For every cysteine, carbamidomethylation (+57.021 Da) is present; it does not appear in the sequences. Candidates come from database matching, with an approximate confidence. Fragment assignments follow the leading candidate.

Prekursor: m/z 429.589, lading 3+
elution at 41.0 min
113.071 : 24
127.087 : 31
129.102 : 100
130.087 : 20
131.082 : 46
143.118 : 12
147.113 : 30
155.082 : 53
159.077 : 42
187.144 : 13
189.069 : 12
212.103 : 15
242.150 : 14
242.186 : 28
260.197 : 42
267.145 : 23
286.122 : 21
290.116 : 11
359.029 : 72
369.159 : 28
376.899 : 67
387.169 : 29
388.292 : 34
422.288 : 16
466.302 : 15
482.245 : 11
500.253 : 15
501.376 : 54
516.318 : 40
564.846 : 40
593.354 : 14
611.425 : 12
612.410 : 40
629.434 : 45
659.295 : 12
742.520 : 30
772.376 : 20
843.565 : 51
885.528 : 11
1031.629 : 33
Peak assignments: int GP-28 (127.087), y(1)-18 (129.102), y(1)-17 (130.087), a(2) (131.082), y(1) (147.113), int GP (155.082), b(2) (159.077), int GM (189.069), int GPG (212.103), int LQ (242.150), y(2)-18 (242.186), y(2) (260.197), int PGM (286.122), int GMT (290.116), y(10)^3 (376.899), int PGMT (387.169), y(3) (388.292), y(7)^2 (422.288), int PGMTL (500.253), y(4) (501.376), y(9)^2 (516.318), y(10)^2 (564.846), y(11)^2 (593.354), y(5)-17 (612.410), y(5) (629.434), y(6) (742.520), y(7) (843.565), y(9) (1031.629)
Candidate: TGPGMTLQLKLK (99%)
PTMs: none | Formula: C57H103N15O16S | Intensity explained: 79% | Bond coverage: 10 of 11 | Protein: Surfactant-associated protein 2 (SFTA2, Q6UW10) | Location: 20-31 | Organism: Homo sapiens | Measured neutral mass: 1285.745 Da

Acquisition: The sample analysed here came from Homo sapiens. Precursor fragmentation: HCD.